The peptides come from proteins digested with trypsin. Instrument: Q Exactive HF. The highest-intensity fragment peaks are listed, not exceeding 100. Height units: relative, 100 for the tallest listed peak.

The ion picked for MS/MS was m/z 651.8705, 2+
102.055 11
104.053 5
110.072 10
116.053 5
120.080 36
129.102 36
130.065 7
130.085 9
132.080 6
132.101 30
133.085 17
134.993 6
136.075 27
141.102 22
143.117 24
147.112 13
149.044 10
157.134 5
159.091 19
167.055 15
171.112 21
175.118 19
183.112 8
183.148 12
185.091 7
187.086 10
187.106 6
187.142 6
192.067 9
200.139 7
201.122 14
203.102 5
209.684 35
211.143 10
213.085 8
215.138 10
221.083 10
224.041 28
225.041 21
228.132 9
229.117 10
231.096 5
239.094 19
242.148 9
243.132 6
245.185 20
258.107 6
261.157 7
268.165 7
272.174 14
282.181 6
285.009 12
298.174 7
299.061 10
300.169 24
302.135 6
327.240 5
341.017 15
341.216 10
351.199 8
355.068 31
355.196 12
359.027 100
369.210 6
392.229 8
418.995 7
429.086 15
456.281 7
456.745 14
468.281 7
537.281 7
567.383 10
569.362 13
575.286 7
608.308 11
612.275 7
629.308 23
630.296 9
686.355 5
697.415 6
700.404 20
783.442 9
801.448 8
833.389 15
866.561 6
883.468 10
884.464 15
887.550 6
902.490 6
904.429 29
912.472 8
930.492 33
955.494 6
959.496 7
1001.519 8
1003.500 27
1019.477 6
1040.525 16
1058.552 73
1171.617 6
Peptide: KVVELMTEAGLL (almost certain)
Formula: C58H103N13O18S
Theoretical neutral mass: 1301.7265 Da
Error: -0.0 ppm
Matched intensity: 23%
Cleavages seen: 9 of 11
Residues the ladder does not order: K1-V3
Annotation: 132.101 y1, 245.185 y2, 327.240 b3, 456.281 b4, 569.362 b5, 700.404 b6, 801.448 b7, 930.492 b8, 1001.519 b9, 1058.552 b10, 1171.617 b11, 211.143 b2-NH3, 783.442 b7-H2O, 392.229 b7-H2O++, 912.472 b8-H2O, 456.745 b8-H2O++, 1040.525 b10-H2O, 242.148 int. AGL, 258.107 int. EAG, 302.135 int. TEA, 102.055 immonium E, 104.053 immonium M